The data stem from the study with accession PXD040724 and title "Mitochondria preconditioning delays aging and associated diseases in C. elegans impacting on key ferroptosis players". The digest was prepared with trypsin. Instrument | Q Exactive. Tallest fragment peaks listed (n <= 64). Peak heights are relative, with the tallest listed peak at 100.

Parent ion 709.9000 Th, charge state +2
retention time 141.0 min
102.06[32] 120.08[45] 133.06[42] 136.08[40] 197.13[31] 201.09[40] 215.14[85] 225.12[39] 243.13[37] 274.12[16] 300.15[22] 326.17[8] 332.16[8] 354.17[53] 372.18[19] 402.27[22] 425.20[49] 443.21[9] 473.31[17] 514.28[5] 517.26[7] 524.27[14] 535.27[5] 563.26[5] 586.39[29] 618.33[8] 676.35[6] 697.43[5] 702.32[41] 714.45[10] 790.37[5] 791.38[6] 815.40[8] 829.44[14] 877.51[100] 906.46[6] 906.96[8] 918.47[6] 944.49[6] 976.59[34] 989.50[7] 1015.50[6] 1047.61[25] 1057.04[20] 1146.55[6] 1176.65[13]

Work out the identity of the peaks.
402.27 y4, 473.31 y5 +A, 586.39 y6 +L, 714.45 y7 +Q, 877.51 y8 +Y, 976.59 y9 +V, 1047.61 y10 +A, 1176.65 y11 +E, 243.13 b2 +EL, 372.18 b3 +E, 443.21 b4 +A, 697.43 y7-NH3, 225.12 b2-H2O, 354.17 b3-H2O, 425.20 b4-H2O, 524.27 b5-H2O, 102.06 a1, 215.14 a2, 201.09 EA internal, 300.15 EAV internal, 136.08 imm Y

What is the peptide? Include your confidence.
ELEAVYQLAAAIK
Confidence in the match: 99%
Competing matches: nothing close